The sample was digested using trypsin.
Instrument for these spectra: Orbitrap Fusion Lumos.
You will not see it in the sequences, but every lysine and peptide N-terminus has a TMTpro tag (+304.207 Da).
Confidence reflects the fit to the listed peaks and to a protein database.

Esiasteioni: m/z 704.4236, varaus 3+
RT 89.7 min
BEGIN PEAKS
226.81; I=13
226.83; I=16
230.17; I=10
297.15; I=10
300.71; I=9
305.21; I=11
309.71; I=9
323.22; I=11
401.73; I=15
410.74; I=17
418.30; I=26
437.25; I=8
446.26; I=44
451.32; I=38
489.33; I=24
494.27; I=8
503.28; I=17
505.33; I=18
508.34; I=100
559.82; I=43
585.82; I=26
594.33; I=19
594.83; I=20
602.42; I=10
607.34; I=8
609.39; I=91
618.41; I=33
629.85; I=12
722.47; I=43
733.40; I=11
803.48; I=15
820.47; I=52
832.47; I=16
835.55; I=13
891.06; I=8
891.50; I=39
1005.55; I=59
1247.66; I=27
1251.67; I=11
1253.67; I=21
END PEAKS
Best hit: LSLSDANLSALLTGK [99%]
Formula: C81[13C]14H165N19[15N]4O29
Error: -0.2 ppm
Explained intensity: 53%
Bond coverage: 11 of 14
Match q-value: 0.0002
Matched peaks:
mz,ion
508.34,y2
609.39,y3
1005.55,b7
820.47,b5
722.47,y4
891.50,b6
451.32,y1
618.41,b3
418.30,b1
505.33,b2
835.55,y5
305.21,intact tag